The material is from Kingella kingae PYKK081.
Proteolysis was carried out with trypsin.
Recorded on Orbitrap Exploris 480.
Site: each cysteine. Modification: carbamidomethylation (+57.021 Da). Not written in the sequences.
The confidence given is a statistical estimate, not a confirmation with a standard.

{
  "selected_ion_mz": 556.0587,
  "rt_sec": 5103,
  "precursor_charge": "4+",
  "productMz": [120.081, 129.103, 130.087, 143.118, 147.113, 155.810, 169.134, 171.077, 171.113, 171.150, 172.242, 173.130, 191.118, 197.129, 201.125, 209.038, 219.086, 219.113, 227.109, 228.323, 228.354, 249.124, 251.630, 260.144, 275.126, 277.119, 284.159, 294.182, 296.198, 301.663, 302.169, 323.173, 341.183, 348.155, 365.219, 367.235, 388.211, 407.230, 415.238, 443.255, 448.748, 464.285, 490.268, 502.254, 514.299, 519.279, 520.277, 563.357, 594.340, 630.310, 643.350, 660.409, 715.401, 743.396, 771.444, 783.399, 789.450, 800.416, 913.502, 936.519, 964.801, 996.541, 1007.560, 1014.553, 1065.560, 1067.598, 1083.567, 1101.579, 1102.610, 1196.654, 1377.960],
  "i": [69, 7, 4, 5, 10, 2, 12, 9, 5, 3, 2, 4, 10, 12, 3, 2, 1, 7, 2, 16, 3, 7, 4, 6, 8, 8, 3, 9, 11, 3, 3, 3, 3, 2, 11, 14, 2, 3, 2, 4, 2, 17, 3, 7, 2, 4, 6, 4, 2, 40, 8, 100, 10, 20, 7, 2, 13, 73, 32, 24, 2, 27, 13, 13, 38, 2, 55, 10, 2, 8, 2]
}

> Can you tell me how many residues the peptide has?
It has 20 residues.

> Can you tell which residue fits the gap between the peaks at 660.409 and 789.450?
A gap of 129.041 fits glutamate (E), residue mass 129.043.

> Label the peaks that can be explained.
mz,ion
120.081,imm(F)
129.103,y(1)-H2O+
130.087,y(1)-NH3+
143.118,LG-CO internal
147.113,y(1)+
169.134,PV-CO internal
171.113,LG internal
173.130,SI-CO internal
191.118,AF-CO internal
197.129,PV internal
201.125,SI internal
219.113,AF internal
249.124,FE-CO internal
251.630,b(4)++
275.126,b(2)+
277.119,FE internal
284.159,LTS-H2O internal
294.182,y(2)+
296.198,PVV internal
302.169,LTS internal
348.155,AFE internal
365.219,y(3)+
367.235,PVVA internal
388.211,b(3)+
448.748,b(8)-NH3++
464.285,y(4)+
502.254,b(4)+
514.299,PVVAF internal
563.357,y(5)+
630.310,b(5)+
643.350,b(12)++
660.409,y(6)+
715.401,a(6)+
743.396,b(6)+
771.444,y(7)-H2O+
783.399,b(7)-NH3+
789.450,y(7)+
800.416,b(7)+
913.502,b(8)+
936.519,y(8)+
996.541,b(9)-H2O+
1007.560,y(9)+
1014.553,b(9)+
1083.567,b(10)-H2O+
1101.579,b(10)+
1196.654,b(11)-H2O+

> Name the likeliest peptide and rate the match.
HHLNQLGLTSIAFEPVVAFK (prob. 0.99)

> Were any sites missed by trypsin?
Missed cleavages: none.

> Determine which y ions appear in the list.
y1, y2, y3, y4, y5, y6, y7, y8 and y9.